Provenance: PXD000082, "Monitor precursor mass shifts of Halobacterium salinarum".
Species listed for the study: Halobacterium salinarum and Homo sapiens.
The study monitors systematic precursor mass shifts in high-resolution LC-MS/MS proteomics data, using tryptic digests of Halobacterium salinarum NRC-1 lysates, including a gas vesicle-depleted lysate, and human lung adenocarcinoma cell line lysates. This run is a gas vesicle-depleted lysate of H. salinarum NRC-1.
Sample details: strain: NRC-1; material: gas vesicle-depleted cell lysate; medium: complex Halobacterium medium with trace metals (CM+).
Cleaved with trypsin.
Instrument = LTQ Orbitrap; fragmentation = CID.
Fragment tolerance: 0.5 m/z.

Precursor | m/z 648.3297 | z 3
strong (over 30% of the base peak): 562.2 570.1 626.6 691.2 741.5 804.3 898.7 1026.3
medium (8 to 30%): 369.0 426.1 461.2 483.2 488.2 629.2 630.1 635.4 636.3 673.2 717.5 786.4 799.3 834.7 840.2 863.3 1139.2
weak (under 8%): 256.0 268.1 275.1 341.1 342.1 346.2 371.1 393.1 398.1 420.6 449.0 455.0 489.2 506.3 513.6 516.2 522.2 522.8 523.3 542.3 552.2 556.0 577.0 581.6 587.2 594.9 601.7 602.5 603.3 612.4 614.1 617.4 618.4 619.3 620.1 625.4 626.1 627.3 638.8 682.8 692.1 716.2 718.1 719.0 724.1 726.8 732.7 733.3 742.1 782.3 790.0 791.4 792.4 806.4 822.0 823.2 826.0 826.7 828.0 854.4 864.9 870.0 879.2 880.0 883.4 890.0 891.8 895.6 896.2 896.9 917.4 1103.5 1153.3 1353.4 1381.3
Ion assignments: 275.1 is y3; 461.2 is y5; 562.2 is y6; 691.2 is y7; 804.3 is y8; 917.4 is y9; 1103.5 is y11; 552.2 is y11++; 601.7 is y12++; 840.2 is b9; 1026.3 is b11; 570.1 is b12++; 626.6 is b13++; 799.3 is b16++; 834.7 is b17++; 863.3 is b18++; 898.7 is b19++; 673.2 is y7-H2O; 786.4 is y8-H2O; 741.5 is b15++ or b8; 692.1 is y7 isotope
Matches:
1. AAAQNEGVVGEILETDAGAK (confidence 0.99)
Formula: C81H135N23O32
Calculated monoisotopic mass: 1941.9643 Da
Precursor mass error: +1.5 ppm
Share of listed intensity explained: 57%
Bonds covered: 11 of 19
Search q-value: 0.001
From protein: Aminopeptidase (Homolog to leucyl aminopeptidase/ aminopeptidase T) (pepB3, Q9HMH0)